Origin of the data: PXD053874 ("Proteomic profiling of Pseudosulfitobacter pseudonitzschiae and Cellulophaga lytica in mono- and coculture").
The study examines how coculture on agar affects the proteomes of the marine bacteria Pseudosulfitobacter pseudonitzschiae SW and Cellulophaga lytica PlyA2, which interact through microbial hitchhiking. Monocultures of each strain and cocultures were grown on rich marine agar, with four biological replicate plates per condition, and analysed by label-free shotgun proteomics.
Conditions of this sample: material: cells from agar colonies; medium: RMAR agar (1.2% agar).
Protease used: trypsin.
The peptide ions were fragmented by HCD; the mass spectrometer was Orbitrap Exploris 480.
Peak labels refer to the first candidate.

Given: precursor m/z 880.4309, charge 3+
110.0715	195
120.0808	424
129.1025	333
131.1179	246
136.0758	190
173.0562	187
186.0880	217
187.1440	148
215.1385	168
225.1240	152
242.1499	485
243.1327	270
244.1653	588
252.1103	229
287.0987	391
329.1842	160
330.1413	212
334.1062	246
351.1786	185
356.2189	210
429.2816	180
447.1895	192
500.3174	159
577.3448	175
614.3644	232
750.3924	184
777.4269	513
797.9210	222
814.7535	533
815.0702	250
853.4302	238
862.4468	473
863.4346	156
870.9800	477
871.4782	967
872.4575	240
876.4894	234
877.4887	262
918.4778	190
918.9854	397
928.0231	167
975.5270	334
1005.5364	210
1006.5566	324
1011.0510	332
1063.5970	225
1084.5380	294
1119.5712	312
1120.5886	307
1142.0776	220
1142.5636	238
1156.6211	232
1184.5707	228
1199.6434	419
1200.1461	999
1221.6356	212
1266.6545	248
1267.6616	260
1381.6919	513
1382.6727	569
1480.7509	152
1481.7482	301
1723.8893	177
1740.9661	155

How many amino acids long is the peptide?
24 residues long.

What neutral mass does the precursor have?
2638.271 Da, where the mass equals 3 times (m/z − 1.00728).

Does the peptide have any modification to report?
Yes, this peptide has oxidation on M6.

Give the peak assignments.
244.1653	y2 +PK
429.2816	y4 +GK
500.3174	y5 +A
614.3644	y6 +N
777.4269	y7 +Y
876.4894	y8 +V
1005.5364	y9 +E
1119.5712	y10 +N
1266.6545	y11 +F
1381.6919	y12 +D
1480.7509	y13 +V
918.4778	y16^2+ +IEL
173.0562	b2 +GD
287.0987	b3 +N
129.1025	y1-H2O
242.1499	y5-NH3^2+
853.4302	y15-NH3^2+
334.1062	int. ADM(ox)
356.2189	int. LIE
447.1895	int. DM(ox)AL
120.0808	imm F
136.0758	imm Y
877.4887	y8 isotope
918.9854	y16^2+ isotope
1267.6616	y11 isotope

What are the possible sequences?
GDNADM(ox)ALIELVDFNEVYNAGKPK (0.99)

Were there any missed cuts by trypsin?
None present.

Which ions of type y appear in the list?
y2, y4, y5, y6, y7, y8, y9, y10, y11, y12, y13 and y16.

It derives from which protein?
Large ribosomal subunit protein bL17 (rplQ, F0RF19, Cellulophaga lytica), residues 112 to 135.

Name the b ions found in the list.
b2 and b3.